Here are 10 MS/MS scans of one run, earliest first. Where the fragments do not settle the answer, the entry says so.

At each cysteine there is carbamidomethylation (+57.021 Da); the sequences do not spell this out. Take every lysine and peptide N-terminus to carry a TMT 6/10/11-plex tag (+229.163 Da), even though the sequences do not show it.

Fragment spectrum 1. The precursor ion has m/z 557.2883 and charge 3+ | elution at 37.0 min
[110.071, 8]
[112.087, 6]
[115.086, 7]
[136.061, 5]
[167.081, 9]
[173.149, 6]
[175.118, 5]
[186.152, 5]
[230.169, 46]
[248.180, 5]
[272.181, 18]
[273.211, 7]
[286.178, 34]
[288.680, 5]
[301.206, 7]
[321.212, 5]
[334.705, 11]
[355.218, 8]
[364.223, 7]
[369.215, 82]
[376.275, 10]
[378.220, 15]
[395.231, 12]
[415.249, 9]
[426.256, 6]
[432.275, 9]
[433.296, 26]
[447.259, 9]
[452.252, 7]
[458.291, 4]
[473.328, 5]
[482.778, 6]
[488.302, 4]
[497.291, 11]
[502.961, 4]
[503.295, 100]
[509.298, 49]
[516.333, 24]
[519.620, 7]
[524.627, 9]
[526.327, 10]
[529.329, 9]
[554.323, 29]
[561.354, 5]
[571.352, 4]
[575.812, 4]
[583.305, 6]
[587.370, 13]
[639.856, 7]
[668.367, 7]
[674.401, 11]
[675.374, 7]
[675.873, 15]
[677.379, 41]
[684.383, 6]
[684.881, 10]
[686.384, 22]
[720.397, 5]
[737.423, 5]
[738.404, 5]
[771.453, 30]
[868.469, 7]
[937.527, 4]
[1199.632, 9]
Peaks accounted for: 376.275 is y1; 433.296 is y2; 738.404 is y5; 301.206 is b1; 415.249 is b3; 571.352 is b4; 286.178 is b4 2+; 334.705 is b5 2+; 516.333 is y3-CH4SO; 587.370 is y4-CH4SO; 674.401 is y5-CH4SO; 771.453 is y6-CH4SO; 554.323 is b4-NH3; 737.423 is b6-H3PO4; 369.215 is b6-H3PO4 2+; 273.211 is a1; 524.627 is prec-H3PO4 3+; 112.087 is immonium R-NH3; 230.169 is whole tag
Call: AGGRPS[+79.9663]PSAM[+15.9949]GK
Match probability: 85%
Alternative assignments: AGGRPSPS[+79.9663]AM[+15.9949]GK, 10%
PTMs: phosphorylation on S6 and oxidation on M10 | Formula: C61[13C]8H119N18[15N]2O23PS | Source protein: La-related protein 4B (LARP4B, Q92615) | Peptide ends: one end was not made by the enzyme | Order taken from the database: S6-P7, S8-M10

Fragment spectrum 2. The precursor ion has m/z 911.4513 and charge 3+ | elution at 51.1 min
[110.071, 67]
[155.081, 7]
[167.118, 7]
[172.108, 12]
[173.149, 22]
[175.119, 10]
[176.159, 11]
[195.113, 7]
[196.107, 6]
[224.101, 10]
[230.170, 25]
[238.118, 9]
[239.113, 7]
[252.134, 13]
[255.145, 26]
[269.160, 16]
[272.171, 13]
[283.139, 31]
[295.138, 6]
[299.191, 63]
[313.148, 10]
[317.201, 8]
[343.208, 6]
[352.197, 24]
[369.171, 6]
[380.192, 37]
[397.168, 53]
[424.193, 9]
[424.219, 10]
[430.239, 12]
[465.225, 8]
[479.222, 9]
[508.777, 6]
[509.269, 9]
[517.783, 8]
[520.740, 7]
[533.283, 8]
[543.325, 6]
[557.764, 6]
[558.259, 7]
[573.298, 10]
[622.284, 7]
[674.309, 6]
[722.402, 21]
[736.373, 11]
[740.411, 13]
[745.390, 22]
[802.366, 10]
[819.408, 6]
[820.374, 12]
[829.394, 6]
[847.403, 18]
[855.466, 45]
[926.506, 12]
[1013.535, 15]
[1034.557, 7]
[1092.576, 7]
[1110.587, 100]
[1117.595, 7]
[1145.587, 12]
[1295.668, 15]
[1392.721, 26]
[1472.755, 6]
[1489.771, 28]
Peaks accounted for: 175.119 is y1; 272.171 is y2; 343.208 is y3; 172.108 is y3 2+; 430.239 is y4; 543.325 is y5; 855.466 is y8; 926.506 is y9; 1013.535 is y10; 1110.587 is y11; 1295.668 is y13; 1392.721 is y14; 1489.771 is y15; 745.390 is y15 2+; 397.168 is b1; 820.374 is b5; 479.222 is b6 2+; 558.259 is b8 2+; 622.284 is b9 2+; 255.145 is y2-NH3; 1092.576 is y11-H2O; 1472.755 is y15-NH3; 674.309 is b4-H2O; 722.402 is b5-H3PO4; 802.366 is b5-H2O; 520.740 is b7-H2O 2+; 509.269 is b8-H3PO4 2+; 1145.587 is b9-H3PO4; 573.298 is b9-H3PO4 2+; 369.171 is a1; 155.081 is internal-PG; 167.118 is internal-PP-CO; 195.113 is internal-PP; 239.113 is internal-HT; 252.134 is internal-PPG; 283.139 is internal-GQP; 295.138 is internal-QPS-H2O; 313.148 is internal-QPS; 380.192 is internal-GQPP; 424.193 is internal-QHTG; 424.219 is internal-PPTQ; 110.071 is immonium H; 230.170 is whole tag
Call: S[+79.9663]PPTQHTGQPPGQPSAPSQLSAPR
Match probability: 99%
PTMs: phosphorylation on S1 | Formula: C111[13C]4H184N34[15N]O40P | Source protein: Rho GTPase-activating protein 17 (ARHGAP17, Q68EM7) | Peptide ends: one end was not made by the enzyme | Order taken from the database: P2-Q5, T7-G8, G12-Q13, P17-Q19

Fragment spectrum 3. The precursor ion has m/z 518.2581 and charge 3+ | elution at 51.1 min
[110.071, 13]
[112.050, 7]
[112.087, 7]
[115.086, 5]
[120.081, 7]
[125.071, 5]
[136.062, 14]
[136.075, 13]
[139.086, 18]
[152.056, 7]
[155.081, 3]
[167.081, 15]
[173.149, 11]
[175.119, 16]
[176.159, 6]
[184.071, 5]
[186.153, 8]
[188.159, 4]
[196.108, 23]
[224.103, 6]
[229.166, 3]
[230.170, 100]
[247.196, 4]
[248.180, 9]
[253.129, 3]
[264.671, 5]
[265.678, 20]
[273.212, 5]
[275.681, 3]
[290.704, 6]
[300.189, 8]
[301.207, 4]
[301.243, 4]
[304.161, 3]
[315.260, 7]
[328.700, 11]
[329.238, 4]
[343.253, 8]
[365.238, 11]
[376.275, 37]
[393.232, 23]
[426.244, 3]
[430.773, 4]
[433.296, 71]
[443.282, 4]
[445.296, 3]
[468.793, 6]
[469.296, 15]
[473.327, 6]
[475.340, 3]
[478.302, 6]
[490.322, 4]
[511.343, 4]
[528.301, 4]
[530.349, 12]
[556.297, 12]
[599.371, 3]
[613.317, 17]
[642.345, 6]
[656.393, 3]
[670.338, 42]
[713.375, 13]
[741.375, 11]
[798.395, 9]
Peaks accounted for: 376.275 is y1; 433.296 is y2; 530.349 is y3; 265.678 is y3 2+; 393.232 is b1; 556.297 is b2; 613.317 is b3; 670.338 is b4; 741.375 is b5; 798.395 is b6; 599.371 is y4-H3PO4; 300.189 is y4-H3PO4 2+; 656.393 is y5-H3PO4; 328.700 is y5-H3PO4 2+; 365.238 is a1; 528.301 is a2; 642.345 is a4; 155.081 is internal-PG; 136.075 is immonium Y; 230.170 is whole tag
Call: YYGGAGGS[+79.9663]PGK selected as M+1
Match probability: 99%
PTMs: phosphorylation on S8 | Formula: C61[13C]8H105N14[15N]2O22P | Source protein: Brain-enriched guanylate kinase-associated protein (BEGAIN, Q9BUH8) | Order taken from the database: G7-S8

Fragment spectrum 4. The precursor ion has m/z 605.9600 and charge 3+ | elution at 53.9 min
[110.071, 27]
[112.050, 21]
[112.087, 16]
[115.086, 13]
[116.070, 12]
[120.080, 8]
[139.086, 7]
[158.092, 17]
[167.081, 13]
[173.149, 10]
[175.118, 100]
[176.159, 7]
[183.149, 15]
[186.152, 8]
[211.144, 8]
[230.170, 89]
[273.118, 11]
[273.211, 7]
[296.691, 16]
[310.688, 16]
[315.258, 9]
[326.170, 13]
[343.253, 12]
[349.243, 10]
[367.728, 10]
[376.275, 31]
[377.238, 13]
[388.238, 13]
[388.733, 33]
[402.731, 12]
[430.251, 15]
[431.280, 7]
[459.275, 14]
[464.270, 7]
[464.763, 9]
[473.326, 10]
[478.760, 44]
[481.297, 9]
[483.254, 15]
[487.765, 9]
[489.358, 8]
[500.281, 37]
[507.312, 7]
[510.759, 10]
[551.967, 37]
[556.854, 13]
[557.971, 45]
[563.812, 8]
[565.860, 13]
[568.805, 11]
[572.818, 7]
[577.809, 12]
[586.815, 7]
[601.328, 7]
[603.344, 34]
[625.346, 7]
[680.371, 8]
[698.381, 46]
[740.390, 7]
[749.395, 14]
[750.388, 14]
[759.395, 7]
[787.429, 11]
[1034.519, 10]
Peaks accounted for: 175.118 is y1; 500.281 is y4; 601.328 is y5; 698.381 is y6; 377.238 is b1; 464.270 is b2; 310.688 is b3 2+; 402.731 is b5 2+; 158.092 is y1-NH3; 273.118 is y2-NH3; 483.254 is y4-NH3; 680.371 is y6-H2O; 603.344 is b3-NH3; 787.429 is b5-NH3; 510.759 is b7-H3PO4 2+; 349.243 is a1; 326.170 is internal-PLD; 112.087 is immonium R-NH3; 120.080 is immonium F; 230.170 is whole tag
Call: FSRPSM[+15.9949]S[+79.9663]PTPLDR
Match probability: 99%
PTMs: oxidation on M6 and phosphorylation on S7 | Formula: C72[13C]4H124N20[15N]O26PS | Source protein: Serine/arginine repetitive matrix protein 2 (SRRM2, Q9UQ35) | Peptide ends: one end was not made by the enzyme | Order taken from the database: P4-S5, M6-S7, P10-D12

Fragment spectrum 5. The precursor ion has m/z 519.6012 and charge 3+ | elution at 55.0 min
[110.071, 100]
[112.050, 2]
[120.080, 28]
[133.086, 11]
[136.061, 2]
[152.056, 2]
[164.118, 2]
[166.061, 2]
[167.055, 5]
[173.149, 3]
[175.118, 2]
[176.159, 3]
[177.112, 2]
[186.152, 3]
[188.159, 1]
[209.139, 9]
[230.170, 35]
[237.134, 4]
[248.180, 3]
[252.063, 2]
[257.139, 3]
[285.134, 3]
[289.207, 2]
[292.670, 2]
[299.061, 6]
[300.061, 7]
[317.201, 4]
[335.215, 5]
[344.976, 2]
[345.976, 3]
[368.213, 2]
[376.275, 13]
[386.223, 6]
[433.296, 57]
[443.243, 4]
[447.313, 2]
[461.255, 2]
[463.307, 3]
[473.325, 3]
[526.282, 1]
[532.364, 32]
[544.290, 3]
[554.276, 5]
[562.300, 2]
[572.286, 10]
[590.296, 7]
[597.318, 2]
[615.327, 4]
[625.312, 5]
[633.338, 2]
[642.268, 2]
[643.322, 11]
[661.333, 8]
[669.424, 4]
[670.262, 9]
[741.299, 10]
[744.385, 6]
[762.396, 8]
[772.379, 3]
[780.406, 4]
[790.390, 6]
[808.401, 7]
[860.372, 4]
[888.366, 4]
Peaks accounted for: 376.275 is y1; 433.296 is y2; 532.364 is y3; 669.424 is y4; 335.215 is y4 2+; 317.201 is b1; 670.262 is b4; 741.299 is b5; 888.366 is b6; 386.223 is b2-H3PO4; 443.243 is b3-H3PO4; 572.286 is b4-H3PO4; 643.322 is b5-H3PO4; 790.390 is b6-H3PO4; 289.207 is a1; 642.268 is a4; 860.372 is a6; 209.139 is internal-HV-CO; 237.134 is internal-HV; 257.139 is internal-FH-CO; 285.134 is internal-FH; 110.071 is immonium H; 120.080 is immonium F; 230.170 is whole tag
Call: SS[+79.9663]GEAFHVGK
Match probability: 95%
PTMs: phosphorylation on S2 | Formula: C60[13C]8H108N15[15N]2O22P | Source protein: Alpha-2-HS-glycoprotein (AHSG, P12763) | Peptide ends: one end was not made by the enzyme | Order taken from the database: S2-E4

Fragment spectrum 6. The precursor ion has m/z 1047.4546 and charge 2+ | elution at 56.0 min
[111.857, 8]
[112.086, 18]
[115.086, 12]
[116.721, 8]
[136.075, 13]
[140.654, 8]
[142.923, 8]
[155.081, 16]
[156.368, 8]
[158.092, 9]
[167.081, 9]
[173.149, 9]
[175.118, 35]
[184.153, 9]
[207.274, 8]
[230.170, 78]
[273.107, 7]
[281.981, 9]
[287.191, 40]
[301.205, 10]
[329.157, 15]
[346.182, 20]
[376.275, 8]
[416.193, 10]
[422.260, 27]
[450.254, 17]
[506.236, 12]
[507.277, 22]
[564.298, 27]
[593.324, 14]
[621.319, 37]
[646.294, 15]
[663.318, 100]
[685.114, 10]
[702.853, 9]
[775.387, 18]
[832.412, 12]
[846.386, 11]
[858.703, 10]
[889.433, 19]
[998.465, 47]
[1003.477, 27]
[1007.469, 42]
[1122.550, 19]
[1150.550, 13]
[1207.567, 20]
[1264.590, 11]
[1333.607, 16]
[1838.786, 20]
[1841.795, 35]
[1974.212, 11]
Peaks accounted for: 175.118 is y1; 346.182 is y4; 663.318 is y7; 287.191 is b1; 450.254 is b2; 507.277 is b3; 564.298 is b4; 621.319 is b5; 775.387 is b7; 832.412 is b8; 889.433 is b9; 1003.477 is b10; 1150.550 is b11; 1207.567 is b12; 1264.590 is b13; 158.092 is y1-NH3; 329.157 is y4-NH3; 646.294 is y7-NH3; 846.386 is y10-H3PO4; 1333.607 is b14-H3PO4; 422.260 is a2; 593.324 is a5; 1122.550 is a11; 998.465 is prec-H3PO4 2+; 155.081 is internal-GP; 112.086 is immonium R-NH3; 136.075 is immonium Y; 230.170 is whole tag
Call: GYGGGPGGGNFGGS[+79.9663]PGYGGGR
Match probability: 99%
PTMs: phosphorylation on S14 | Formula: C84[13C]4H126N26[15N]O31P | Source protein: Heterogeneous nuclear ribonucleoproteins A2/B1 (HNRNPA2B1, P22626) | Peptide ends: one end was not made by the enzyme | Order taken from the database: P6-G7, P15-Y17

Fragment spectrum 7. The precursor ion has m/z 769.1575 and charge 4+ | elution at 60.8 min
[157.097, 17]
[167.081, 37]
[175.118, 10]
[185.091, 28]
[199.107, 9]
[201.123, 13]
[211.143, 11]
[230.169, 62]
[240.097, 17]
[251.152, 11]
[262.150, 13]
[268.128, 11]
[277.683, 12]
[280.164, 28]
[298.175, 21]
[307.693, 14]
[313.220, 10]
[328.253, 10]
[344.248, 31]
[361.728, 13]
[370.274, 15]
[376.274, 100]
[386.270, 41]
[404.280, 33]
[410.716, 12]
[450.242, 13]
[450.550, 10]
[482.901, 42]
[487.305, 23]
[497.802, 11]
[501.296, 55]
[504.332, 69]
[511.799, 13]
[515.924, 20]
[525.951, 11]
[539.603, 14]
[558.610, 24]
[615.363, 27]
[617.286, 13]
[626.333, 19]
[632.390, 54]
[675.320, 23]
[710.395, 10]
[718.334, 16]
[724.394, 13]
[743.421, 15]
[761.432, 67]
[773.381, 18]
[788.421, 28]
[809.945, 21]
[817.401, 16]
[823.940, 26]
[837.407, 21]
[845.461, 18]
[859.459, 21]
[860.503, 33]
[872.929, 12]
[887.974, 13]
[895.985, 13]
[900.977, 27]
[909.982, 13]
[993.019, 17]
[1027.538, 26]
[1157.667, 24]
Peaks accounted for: 376.274 is y1; 504.332 is y2; 632.390 is y3; 761.432 is y4; 860.503 is y5; 1157.667 is y8; 386.270 is b1; 501.296 is b2; 251.152 is b2 2+; 615.363 is y3-NH3; 743.421 is y4-H2O; 626.333 is b9-H2O 2+; 724.394 is b11-H2O 2+; 788.421 is b13-H2O 2+; 823.940 is b14-H2O 2+; 859.459 is b15-H2O 2+; 909.982 is b16-H3PO4 2+; 157.097 is internal-PS-CO; 167.081 is internal-PS-H2O; 185.091 is internal-PS; 201.123 is internal-SL; 280.164 is internal-PSL-H2O; 298.175 is internal-PSL; 230.169 is whole tag
Call: RN[+0.9840]SVERPAEPVAGAAT[+79.9663]PSLVEQQK
Match probability: 90%
PTMs: deamidation on N2 and phosphorylation on T16 | Formula: C123[13C]8H220N35[15N]2O45P | Source protein: Death-inducer obliterator 1 (DIDO1, Q9BTC0) | Order taken from the database: S3-T16, P17-L19

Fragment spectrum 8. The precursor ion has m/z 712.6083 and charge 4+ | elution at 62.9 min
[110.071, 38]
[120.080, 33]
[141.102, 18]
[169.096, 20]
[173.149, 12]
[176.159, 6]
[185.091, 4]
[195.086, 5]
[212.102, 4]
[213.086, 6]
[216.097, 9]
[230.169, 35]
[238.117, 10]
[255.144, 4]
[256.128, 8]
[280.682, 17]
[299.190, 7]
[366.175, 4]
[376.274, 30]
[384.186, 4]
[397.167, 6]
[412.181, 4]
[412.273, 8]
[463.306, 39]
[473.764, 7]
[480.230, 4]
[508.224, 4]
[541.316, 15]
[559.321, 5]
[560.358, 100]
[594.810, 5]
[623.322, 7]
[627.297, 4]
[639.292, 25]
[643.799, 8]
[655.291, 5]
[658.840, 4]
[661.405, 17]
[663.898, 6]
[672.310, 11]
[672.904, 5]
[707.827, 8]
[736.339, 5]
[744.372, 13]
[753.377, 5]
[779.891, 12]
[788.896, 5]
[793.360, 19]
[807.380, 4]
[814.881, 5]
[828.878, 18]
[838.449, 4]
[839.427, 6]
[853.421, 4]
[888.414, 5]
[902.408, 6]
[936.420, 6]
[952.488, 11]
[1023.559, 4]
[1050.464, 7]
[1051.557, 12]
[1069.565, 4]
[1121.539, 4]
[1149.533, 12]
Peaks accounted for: 376.274 is y1; 463.306 is y2; 560.358 is y3; 280.682 is y3 2+; 661.405 is y4; 397.167 is b1; 639.292 is b3; 736.339 is b4; 807.380 is b5; 936.420 is b6; 1050.464 is b7; 1149.533 is b8; 643.799 is b9 2+; 672.310 is b10 2+; 707.827 is b11 2+; 793.360 is b14 2+; 828.878 is b15 2+; 902.408 is b16 2+; 412.273 is b2-H3PO4; 541.316 is b3-H3PO4; 838.449 is b6-H3PO4; 952.488 is b7-H3PO4; 1051.557 is b8-H3PO4; 594.810 is b9-H3PO4 2+; 623.322 is b10-H3PO4 2+; 658.840 is b11-H3PO4 2+; 744.372 is b14-H3PO4 2+; 779.891 is b15-H3PO4 2+; 853.421 is b16-H3PO4 2+; 1121.539 is a8; 141.102 is internal-PA-CO; 169.096 is internal-PA; 185.091 is internal-PS; 195.086 is internal-HG; 216.097 is internal-SQ; 238.117 is internal-PAS-H2O; 256.128 is internal-PAS; 384.186 is internal-PASQ; 412.181 is internal-PAEN; 110.071 is immonium H; 120.080 is immonium F; 230.169 is whole tag
Call: S[+79.9663]LEPAENVHGAGGGAFPASQTPSK
Match probability: 99%
PTMs: phosphorylation on S1 | Formula: C115[13C]8H194N31[15N]2O42P | Source protein: Proto-oncogene tyrosine-protein kinase Src (SRC, P12931) | Order taken from the database: L2-E3, P17-Q20

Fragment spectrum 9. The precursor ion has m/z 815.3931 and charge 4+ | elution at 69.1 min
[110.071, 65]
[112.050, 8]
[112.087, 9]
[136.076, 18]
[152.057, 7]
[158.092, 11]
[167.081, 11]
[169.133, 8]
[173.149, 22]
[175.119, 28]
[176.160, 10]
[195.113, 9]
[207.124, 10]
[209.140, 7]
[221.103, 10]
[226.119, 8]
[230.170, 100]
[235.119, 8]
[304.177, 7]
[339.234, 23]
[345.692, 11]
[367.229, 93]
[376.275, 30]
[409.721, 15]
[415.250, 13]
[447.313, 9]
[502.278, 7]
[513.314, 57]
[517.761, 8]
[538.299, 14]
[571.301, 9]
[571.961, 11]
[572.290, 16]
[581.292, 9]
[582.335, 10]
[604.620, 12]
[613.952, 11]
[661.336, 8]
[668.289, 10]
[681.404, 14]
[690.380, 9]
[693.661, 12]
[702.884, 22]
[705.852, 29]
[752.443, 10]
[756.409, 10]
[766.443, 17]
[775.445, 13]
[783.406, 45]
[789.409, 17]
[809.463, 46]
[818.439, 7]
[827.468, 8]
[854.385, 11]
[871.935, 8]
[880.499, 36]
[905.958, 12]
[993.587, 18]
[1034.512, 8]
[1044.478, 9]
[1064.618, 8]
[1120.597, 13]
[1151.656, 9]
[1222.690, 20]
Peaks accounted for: 175.119 is y1; 513.314 is y5; 367.229 is b1; 690.380 is b4; 345.692 is b4 2+; 818.439 is b5; 409.721 is b5 2+; 158.092 is y1-NH3; 582.335 is y6-H3PO4; 681.404 is y7-H3PO4; 752.443 is y8-H3PO4; 809.463 is y9-H3PO4; 880.499 is y10-H3PO4; 993.587 is y11-H3PO4; 1064.618 is y12-H3PO4; 1151.656 is y13-H3PO4; 1222.690 is y14-H3PO4; 339.234 is a1; 195.113 is internal-PP; 207.124 is internal-PH-CO; 226.119 is internal-PGA; 235.119 is internal-PH; 502.278 is internal-PPHVA; 110.071 is immonium H; 112.087 is immonium R-NH3; 230.170 is whole tag
Call: HPPEQTNGVHT[+79.9663]PPHVASALAGAVS[+79.9663]PGALR selected as M+1
Match probability: 80%
Alternative assignments: HPPEQT[+79.9663]NGVHTPPHVASALAGAVS[+79.9663]PGALR selected as M+1, 10%
Source protein: F-box only protein 42 (FBXO42, Q6P3S6)

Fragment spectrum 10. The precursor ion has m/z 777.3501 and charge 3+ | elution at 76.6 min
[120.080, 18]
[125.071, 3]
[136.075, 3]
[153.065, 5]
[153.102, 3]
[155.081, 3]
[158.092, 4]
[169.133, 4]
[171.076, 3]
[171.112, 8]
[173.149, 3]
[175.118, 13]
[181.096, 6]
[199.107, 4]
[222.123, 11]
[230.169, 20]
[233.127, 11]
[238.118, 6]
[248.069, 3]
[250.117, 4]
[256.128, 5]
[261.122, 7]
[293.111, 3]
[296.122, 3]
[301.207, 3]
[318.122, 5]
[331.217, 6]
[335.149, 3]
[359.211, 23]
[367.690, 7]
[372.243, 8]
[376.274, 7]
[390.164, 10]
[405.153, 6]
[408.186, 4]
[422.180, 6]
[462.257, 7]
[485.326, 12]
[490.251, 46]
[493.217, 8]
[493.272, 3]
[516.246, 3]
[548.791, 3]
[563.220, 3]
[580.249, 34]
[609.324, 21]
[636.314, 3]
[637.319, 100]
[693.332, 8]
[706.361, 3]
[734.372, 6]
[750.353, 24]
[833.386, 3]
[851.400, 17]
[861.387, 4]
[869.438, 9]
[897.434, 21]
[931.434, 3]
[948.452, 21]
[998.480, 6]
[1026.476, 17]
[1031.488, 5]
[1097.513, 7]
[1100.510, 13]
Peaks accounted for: 175.118 is y1; 335.149 is y2; 422.180 is y3; 493.217 is y4; 580.249 is y5; 693.332 is y6; 750.353 is y7; 851.400 is y8; 948.452 is y9; 359.211 is b1; 158.092 is y1-NH3; 318.122 is y2-NH3; 405.153 is y3-NH3; 563.220 is y5-NH3; 833.386 is y8-H2O; 931.434 is y9-NH3; 1031.488 is y10-H3PO4; 516.246 is y10-H3PO4 2+; 331.217 is a1; 238.118 is internal-PTG-H2O; 256.128 is internal-PTG; 390.164 is internal-PYE; 120.080 is immonium F; 136.075 is immonium Y; 230.169 is whole tag
Call: EM[+15.9949]FPYEAST[+79.9663]PTGISASCR selected as M+1
Match probability: 65%
Alternative assignments: EMFP[+15.9949]Y[+79.9663]EASTPTGISASCR selected as M+1, 25%; EM[+15.9949]FPY[+79.9663]EASTPTGISASCR selected as M+1, 5%
Source protein: Lamina-associated polypeptide 2, isoforms beta/gamma (TMPO, P42167)

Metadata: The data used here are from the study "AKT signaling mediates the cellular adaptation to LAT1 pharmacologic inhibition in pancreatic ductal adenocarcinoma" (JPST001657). Derived from Homo sapiens. Protein cleavage by trypsin. The instrument was Q Exactive.